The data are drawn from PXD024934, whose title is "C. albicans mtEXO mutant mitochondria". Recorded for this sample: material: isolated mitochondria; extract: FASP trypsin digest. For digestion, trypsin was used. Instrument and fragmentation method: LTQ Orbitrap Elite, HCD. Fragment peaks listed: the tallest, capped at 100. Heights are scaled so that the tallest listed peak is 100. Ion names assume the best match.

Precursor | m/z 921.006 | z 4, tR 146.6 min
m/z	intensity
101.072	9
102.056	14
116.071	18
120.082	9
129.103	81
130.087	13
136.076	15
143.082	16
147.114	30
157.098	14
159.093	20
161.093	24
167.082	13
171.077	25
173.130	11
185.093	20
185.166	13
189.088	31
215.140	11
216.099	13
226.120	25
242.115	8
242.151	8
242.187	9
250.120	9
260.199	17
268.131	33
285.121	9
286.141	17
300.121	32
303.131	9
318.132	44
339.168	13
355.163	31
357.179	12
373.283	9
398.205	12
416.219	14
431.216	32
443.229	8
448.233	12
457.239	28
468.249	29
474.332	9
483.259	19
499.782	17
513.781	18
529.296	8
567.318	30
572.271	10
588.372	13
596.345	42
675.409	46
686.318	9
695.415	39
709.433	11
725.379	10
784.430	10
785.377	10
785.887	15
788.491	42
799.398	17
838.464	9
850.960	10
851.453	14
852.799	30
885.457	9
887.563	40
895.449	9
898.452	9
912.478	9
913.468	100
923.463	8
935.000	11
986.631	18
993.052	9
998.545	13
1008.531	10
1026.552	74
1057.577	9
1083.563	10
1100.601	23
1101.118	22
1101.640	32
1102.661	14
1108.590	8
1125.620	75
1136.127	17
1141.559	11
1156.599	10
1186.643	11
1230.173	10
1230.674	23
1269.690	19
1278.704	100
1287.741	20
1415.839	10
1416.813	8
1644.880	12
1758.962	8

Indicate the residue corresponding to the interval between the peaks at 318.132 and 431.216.
Taking the difference yields 113.084, in agreement with leucine or isoleucine (L/I), residue mass 113.084.

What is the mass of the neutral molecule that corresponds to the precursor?
3679.995 Da, from (m/z − 1.00728) × 4.

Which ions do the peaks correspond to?
147.114: y1; 260.199: y2; 373.283: y3; 474.332: y4; 588.372: y5; 675.409: y6; 788.491: y7; 887.563: y8; 986.631: y9; 1287.741: y11; 1415.839: y12; 993.052: y17 2+; 1100.601: y19 2+; 1136.127: y20 2+; 1186.643: y21 2+; 1230.173: y22 2+; 1278.704: y23 2+; 852.799: y23 3+; 189.088: b2; 318.132: b3; 431.216: b4; 784.430: b7; 913.468: b8; 457.239: b8 2+; 1026.552: b9; 513.781: b9 2+; 1125.620: b10; 129.103: y1-H2O; 130.087: y1-NH3; 242.187: y2-H2O; 1269.690: y23-H2O 2+; 171.077: b2-H2O; 300.121: b3-H2O; 895.449: b8-H2O; 448.233: b8-H2O 2+; 1008.531: b9-H2O; 1108.590: b10-NH3; 1758.962: b32-H2O 2+; 161.093: a2; 157.098: internal-PS-CO; 167.082: internal-PS-H2O; 185.093: internal-PS; 215.140: internal-TL; 216.099: internal-SQ; 226.120: internal-PQ; 268.131: internal-PST-H2O; 285.121: internal-SNT-H2O; 286.141: internal-PST; 303.131: internal-SNT; 355.163: internal-PQE; 357.179: internal-PSTA; 416.219: internal-LSNT; 443.229: internal-SQNL; 468.249: internal-PQEL; 483.259: internal-KPQE; 567.318: internal-PQELV; 572.271: internal-PSTASQ; 101.072: Imm-Q; 102.056: Imm-E; 159.093: Imm-W; 1230.674: y22 2+ isotope

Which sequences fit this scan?
* STEIKPQELVPSTASQNLLNDKWDVVLSNTLIK (confident)

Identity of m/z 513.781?
The peak at m/z 513.781 comes from b9 2+, that is, the first 9 residues (STEIKPQEL), charge 2+.

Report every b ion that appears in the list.
b2, b3, b4, b7, b8, b9 and b10.